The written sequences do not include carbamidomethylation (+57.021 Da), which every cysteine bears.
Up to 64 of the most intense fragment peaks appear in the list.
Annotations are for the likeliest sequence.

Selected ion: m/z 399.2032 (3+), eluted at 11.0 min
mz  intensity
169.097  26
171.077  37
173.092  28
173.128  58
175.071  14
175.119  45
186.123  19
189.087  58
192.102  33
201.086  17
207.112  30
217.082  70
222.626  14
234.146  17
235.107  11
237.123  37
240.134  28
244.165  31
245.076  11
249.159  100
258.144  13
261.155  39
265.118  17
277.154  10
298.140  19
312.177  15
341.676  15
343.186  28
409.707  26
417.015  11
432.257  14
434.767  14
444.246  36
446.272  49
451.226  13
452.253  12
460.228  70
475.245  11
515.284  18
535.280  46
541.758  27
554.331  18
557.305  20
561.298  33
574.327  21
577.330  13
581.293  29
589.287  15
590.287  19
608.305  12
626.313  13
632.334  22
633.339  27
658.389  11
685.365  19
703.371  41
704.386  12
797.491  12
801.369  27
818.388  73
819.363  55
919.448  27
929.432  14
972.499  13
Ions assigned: {"261.16": "y2 +NK", "446.27": "y4 +GK", "574.33": "y5 +Q", "703.37": "y6 +E", "409.71": "y7^2 +D", "919.45": "y8 +T", "460.23": "y8^2", "541.76": "y9^2 +Y", "277.15": "b2 +LY", "557.31": "y5-17", "685.37": "y6-18", "343.19": "y6-18^2", "801.37": "y7-17", "451.23": "y8-18^2", "249.16": "a2"}
Peptide: LYTDEQGKNK 0.99
Chemical formula: C51H82N14O19; Calculated monoisotopic mass: 1194.5881 Da; Mass error: -0.2 ppm; Measured neutral mass: 1194.588 Da

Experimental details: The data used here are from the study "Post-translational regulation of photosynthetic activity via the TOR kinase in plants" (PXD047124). In terms of species, the sample is from Nicotiana benthamiana. Sample conditions: material: leaf. The protease here was trypsin. For these measurements the instrument was Q Exactive and fragmentation was done by HCD.